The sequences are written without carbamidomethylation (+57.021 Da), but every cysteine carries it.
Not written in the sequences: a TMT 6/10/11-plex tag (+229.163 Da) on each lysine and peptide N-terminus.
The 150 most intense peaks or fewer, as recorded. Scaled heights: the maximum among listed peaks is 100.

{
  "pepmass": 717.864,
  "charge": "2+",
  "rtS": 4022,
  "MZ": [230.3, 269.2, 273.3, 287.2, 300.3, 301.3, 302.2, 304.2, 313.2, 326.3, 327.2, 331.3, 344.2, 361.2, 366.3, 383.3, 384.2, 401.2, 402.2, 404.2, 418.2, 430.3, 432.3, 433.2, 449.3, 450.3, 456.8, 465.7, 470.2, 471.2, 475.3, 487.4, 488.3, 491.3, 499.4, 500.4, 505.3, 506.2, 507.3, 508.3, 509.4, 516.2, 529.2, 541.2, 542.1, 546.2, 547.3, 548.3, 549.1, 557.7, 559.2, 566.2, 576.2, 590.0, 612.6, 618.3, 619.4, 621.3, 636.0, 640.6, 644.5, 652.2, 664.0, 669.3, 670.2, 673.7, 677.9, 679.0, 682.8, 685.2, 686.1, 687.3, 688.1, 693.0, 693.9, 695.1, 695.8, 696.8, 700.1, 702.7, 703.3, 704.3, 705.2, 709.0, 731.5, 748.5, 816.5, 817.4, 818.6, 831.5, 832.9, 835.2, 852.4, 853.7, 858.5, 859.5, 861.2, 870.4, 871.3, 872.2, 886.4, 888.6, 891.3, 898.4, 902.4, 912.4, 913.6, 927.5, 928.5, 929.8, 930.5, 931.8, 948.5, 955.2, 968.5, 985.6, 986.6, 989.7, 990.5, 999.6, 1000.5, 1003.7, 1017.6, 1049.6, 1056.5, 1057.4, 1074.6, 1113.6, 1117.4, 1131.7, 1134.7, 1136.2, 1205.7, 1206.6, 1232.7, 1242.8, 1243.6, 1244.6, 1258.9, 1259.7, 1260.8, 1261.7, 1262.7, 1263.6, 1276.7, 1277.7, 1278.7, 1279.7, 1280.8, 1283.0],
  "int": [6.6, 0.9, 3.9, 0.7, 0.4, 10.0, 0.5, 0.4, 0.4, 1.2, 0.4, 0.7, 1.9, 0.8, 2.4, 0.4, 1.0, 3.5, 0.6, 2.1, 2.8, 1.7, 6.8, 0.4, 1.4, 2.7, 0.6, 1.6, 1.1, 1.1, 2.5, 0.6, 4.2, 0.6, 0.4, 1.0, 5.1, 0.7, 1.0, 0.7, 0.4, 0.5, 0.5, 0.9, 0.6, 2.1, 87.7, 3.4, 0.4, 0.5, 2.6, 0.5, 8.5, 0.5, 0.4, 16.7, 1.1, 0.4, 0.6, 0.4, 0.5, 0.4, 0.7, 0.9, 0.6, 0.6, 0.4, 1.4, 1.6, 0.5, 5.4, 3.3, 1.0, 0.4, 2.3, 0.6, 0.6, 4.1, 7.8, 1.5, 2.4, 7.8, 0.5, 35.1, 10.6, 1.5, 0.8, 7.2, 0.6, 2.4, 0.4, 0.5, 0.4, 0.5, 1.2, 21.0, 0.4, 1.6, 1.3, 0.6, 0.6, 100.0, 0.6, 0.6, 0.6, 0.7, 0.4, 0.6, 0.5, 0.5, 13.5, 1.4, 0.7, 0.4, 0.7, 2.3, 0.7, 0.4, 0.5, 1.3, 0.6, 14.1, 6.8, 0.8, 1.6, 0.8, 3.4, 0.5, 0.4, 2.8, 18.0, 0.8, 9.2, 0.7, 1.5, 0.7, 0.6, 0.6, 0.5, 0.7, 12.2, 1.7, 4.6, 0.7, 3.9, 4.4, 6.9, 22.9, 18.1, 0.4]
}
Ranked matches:
1) AMDALQASGGER, near certain
PTMs: only the fixed ones | Monoisotopic mass: 1433.7136 Da | Share of listed intensity explained: 69% | Protein: ATP-dependent RNA helicase DOB1 (PAPYR_3393, A0ABQ8UMG4) | Residues: 336-347 | Species: Paratrimastix pyriformis | Measured neutral mass: 1433.713 Da | Order not shown by the fragments: none
What each peak is: 418.2 y(4), 505.3 y(5), 576.2 y(6), 704.3 y(7), 817.4 y(8), 888.6 y(9), 1003.7 y(10), 1134.7 y(11), 301.3 b(1), 432.3 b(2), 547.3 b(3), 618.3 b(4), 731.5 b(5), 859.5 b(6), 930.5 b(7), 1017.6 b(8), 1074.6 b(9), 1131.7 b(10), 1260.8 b(11), 401.2 y(4)-NH3, 488.3 y(5)-NH3, 985.6 y(10)-H2O, 273.3 a(1), 404.2 a(2), 831.5 a(6), 709.0 p-H2O++, 402.2 y(4)-NH3 isotope, 433.2 b(2) isotope, 506.2 y(5) isotope, 548.3 b(3) isotope, 619.4 b(4) isotope, 705.2 y(7) isotope, 818.6 y(8) isotope, 986.6 y(10)-H2O isotope, 1261.7 b(11) isotope

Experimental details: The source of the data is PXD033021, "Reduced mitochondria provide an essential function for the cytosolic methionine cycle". Species: Paratrimastix pyriformis. Experimental condition: material: cells; tmt channels: differential centrifugation subcellular fractions (LOPIT). Peptides were produced with trypsin as the protease. Spectra were recorded on Orbitrap Fusion using CID fragmentation. Low-resolution MS/MS; allow 0.5 m/z on fragment masses.